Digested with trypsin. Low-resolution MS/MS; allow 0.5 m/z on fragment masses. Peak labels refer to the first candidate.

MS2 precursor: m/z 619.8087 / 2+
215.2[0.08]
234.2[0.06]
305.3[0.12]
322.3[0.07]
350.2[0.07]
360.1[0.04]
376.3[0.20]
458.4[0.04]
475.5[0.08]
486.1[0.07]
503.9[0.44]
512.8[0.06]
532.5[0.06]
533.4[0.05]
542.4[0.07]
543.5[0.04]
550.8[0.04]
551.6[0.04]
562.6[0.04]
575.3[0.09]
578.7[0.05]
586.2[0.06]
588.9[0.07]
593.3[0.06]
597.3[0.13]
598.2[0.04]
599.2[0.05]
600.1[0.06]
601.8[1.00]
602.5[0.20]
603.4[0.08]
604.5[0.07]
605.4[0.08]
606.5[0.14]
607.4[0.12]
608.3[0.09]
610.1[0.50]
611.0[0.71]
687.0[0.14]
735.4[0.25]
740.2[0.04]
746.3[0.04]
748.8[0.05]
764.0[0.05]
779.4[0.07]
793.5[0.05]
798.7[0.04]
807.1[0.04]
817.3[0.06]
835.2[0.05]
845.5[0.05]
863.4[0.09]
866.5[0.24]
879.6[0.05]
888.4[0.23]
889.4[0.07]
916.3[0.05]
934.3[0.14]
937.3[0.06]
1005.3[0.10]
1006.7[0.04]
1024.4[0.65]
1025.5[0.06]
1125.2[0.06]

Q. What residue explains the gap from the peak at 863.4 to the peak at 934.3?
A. The residue matching the gap of 70.9 is alanine (A), residue mass 71.0.

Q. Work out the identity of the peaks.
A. 215.2 = b2 | 234.2 = y2 | 305.3 = y3 | 376.3 = y4 | 458.4 = y5-NH3 | 475.5 = y5 | 503.9 = y10-H2O++ or b5 | 605.4 = a6 | 606.5 = y6 | 611.0 = precursor-H2O++ | 735.4 = y7 | 746.3 = b7-H2O | 845.5 = b8-H2O | 863.4 = b8 | 866.5 = y8 | 934.3 = b9 | 1024.4 = y10 | 1025.5 = y10 M+1

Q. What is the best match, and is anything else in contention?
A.
* ITSAMEMVAASK | 99%

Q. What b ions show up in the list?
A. b2, b8 and b9.

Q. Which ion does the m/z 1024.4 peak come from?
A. At m/z 1024.4 the ion is y10, which denotes the last 10 residues (SAMEMVAASK), charge 1+.

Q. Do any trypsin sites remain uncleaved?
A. Missed sites: 0.

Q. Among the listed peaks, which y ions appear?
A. y2, y3, y4, y5, y6, y7, y8 and y10.